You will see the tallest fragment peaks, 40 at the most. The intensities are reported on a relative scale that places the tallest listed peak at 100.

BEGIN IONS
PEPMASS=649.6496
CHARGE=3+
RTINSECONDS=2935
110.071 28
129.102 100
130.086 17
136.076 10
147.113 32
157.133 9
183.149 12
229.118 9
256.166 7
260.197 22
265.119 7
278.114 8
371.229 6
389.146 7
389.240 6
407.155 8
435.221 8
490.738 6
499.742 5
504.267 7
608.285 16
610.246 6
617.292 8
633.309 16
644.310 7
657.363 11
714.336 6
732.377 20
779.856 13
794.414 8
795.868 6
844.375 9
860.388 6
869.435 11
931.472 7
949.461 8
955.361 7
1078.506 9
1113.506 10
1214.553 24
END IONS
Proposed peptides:
- KVEYNVTDEHVEDELK, probability 0.99
PTMs: none; Elemental formula: C84H131N21O32; Error: +0.0 ppm; Peptide ends: one end was not made by the enzyme; Order not shown by the fragments: K1-V2, N5-V6
Fragment annotation: Imm-H = 110.071, y1-H2O = 129.102, y1-NH3 = 130.086, Imm-Y = 136.076, y1 = 147.113, int(VE) = 229.118, y2 = 260.197, int(YN) = 278.114, y3-H2O = 371.229, int(EYN-H2O) = 389.146, y3 = 389.240, int(EYN) = 407.155, y7^2 = 435.221, y8-H2O^2 = 490.738, y8^2 = 499.742, y4 = 504.267, b10^2 = 608.285, b5-NH3 = 617.292, y5 = 633.309, y12^2 = 714.336, y6 = 732.377, b13^2 = 779.856, y13^2 = 795.868, b14^2 = 844.375, y14^2 = 860.388, y7 = 869.435, b8 = 949.461, b9 = 1078.506, y9 = 1113.506, y10 = 1214.553

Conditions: enzyme=trypsin. Setup: Orbitrap Exploris 480, HCD.